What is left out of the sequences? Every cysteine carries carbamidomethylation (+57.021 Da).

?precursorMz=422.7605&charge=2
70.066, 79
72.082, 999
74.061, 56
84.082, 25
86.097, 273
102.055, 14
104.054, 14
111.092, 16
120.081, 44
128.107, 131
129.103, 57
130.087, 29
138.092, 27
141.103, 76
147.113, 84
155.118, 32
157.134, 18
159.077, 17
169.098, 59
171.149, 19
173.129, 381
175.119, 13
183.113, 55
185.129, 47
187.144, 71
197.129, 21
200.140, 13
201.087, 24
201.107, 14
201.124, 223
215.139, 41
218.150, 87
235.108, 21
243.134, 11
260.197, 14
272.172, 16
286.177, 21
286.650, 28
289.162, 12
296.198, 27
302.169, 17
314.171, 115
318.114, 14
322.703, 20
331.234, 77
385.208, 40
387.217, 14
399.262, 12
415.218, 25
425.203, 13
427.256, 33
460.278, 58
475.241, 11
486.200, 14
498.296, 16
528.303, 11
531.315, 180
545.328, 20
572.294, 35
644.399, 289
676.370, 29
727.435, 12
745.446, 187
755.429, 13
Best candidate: VTLAELAK
ID confidence: 99%
Modified residues: none
Chemical formula: C38H69N9O12
Theoretical neutral mass: 843.5066 Da
Precursor error: -0.1 ppm
Source protein: Phosphoglycolate phosphatase (plu0085, Q7NA60)
Residues: 103-110
Organism: Photorhabdus laumondii
Residues whose order the peaks leave open: none
Matched peaks: 147.113 is y1; 218.150 is y2; 331.234 is y3; 460.278 is y4; 531.315 is y5; 644.399 is y6; 322.703 is y6^2; 745.446 is y7; 201.124 is b2; 129.103 is y1-18; 130.087 is y1-17; 200.140 is y2-18; 727.435 is y7-18; 183.113 is b2-18; 296.198 is b3-18; 173.129 is a2; 157.134 is LA-28 internal; 185.129 is LA internal; 187.144 is TL-28 internal; 197.129 is TL-18 internal; 201.087 is AE internal; 215.139 is TL internal; 243.134 is EL internal; 286.177 is TLA internal; 314.171 is LAE internal; 385.208 is AELA internal; 415.218 is TLAE internal; 427.256 is LAEL internal; 72.082 is immonium V; 74.061 is immonium T; 84.082 is immonium K-17; 86.097 is immonium L/I; 102.055 is immonium E

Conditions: Species of origin: Photorhabdus laumondii. The digest was prepared with trypsin. Note that the instrument was Q Exactive.